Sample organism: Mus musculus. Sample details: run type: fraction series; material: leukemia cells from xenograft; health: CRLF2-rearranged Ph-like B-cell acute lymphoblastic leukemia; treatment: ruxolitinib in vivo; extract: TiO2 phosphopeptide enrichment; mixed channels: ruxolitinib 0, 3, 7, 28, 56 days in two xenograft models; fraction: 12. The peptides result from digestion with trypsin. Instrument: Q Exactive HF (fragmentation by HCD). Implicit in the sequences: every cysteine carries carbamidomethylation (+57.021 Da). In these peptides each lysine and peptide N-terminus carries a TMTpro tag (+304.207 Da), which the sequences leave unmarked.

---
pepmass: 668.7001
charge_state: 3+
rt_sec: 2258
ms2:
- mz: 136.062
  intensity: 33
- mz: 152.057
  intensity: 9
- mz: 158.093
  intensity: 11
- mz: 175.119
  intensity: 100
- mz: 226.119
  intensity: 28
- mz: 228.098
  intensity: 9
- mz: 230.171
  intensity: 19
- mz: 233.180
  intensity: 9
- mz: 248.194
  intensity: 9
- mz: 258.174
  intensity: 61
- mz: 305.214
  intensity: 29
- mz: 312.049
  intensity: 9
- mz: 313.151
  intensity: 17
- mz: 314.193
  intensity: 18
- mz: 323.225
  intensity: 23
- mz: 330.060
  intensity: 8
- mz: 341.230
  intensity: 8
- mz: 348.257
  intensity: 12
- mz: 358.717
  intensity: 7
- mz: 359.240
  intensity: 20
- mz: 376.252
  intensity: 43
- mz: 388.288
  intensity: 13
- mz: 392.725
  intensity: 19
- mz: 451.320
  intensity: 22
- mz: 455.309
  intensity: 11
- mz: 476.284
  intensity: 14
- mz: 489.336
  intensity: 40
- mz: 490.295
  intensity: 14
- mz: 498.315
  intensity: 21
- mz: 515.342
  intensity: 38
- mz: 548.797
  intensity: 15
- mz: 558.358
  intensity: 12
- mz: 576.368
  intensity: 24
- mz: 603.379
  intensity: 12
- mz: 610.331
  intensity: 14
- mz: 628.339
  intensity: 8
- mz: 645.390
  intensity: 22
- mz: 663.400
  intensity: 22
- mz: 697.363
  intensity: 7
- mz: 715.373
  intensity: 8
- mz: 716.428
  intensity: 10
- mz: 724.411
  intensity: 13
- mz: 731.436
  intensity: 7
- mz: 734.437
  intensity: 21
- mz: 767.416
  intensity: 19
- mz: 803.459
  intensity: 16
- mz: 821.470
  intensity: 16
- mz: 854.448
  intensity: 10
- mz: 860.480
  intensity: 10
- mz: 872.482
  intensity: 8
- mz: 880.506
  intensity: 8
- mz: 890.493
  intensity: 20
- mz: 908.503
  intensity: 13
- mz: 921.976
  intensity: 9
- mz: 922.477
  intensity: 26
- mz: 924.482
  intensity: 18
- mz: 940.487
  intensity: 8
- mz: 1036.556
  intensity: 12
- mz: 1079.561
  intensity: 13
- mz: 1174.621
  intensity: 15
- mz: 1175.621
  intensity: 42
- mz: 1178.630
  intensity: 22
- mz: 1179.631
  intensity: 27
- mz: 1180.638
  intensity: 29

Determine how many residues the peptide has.
It contains 17 residues.

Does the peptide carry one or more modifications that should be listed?
No, none to report.

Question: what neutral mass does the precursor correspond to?
The value is 2003.078 Da, the product of (m/z − 1.00728) and 3.

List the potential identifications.
AISSASSPQSPGDALRR, high, 99%

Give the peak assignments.
175.119  y1
515.342  y4
258.174  y4++
392.725  y7++
548.797  y10++
376.252  b1
489.336  b2
576.368  b3
663.400  b4
734.437  b5
821.470  b6
908.503  b7
158.093  y1-NH3
314.193  y2-NH3
498.315  y4-NH3
767.416  y7-NH3
854.448  y8-NH3
1079.561  y10-NH3
558.358  b3-H2O
645.390  b4-H2O
716.428  b5-H2O
803.459  b6-H2O
890.493  b7-H2O
348.257  a1
880.506  a7
226.119  internal PQ
313.151  internal SPQ
341.230  internal ALR
610.331  internal PGDALR
305.214  intact tag

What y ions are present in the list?
y1, y4, y7 and y10.